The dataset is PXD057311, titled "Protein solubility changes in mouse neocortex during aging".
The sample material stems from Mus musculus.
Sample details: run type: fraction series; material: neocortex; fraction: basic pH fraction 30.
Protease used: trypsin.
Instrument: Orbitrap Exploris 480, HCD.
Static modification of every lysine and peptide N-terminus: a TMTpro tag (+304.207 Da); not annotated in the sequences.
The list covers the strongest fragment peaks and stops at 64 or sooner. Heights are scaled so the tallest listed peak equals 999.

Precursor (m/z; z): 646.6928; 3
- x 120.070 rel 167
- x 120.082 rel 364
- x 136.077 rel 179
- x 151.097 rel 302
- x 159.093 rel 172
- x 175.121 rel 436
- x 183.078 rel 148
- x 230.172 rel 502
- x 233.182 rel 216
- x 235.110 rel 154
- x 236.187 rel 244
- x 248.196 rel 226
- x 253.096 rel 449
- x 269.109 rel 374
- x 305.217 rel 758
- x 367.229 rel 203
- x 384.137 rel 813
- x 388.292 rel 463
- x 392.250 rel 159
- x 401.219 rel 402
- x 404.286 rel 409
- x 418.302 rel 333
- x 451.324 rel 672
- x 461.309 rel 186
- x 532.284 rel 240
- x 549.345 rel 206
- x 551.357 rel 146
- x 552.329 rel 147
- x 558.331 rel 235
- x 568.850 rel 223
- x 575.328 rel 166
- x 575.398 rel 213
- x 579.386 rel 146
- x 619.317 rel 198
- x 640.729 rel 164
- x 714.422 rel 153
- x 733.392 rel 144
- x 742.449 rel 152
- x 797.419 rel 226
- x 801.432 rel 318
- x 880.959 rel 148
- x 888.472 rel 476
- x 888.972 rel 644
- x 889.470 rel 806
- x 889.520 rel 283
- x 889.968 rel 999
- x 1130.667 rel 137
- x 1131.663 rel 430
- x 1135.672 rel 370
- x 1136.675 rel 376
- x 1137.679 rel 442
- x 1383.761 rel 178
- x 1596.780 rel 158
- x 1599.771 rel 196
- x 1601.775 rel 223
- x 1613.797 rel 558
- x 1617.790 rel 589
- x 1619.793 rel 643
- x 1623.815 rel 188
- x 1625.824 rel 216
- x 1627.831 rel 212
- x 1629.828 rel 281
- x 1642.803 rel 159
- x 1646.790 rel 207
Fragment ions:
m/z 120.08: imm(F)
m/z 136.08: imm(Y)
m/z 159.09: imm(W)
m/z 175.12: y1
m/z 305.22: cleaved tag
m/z 392.25: b1
m/z 797.42: b5
m/z 1383.76: y9
Candidate: SYGANFSWNKR (0.90)
Modified residues: only the fixed ones
Chemical formula: C76[13C]14H134N20[15N]4O23
Error: +8.3 ppm
Intensity explained: 12%
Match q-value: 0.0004
Source protein: NADH dehydrogenase [ubiquinone] iron-sulfur protein 4, mitochondrial (Ndufs4, Q9CXZ1)
Position in protein: 159-169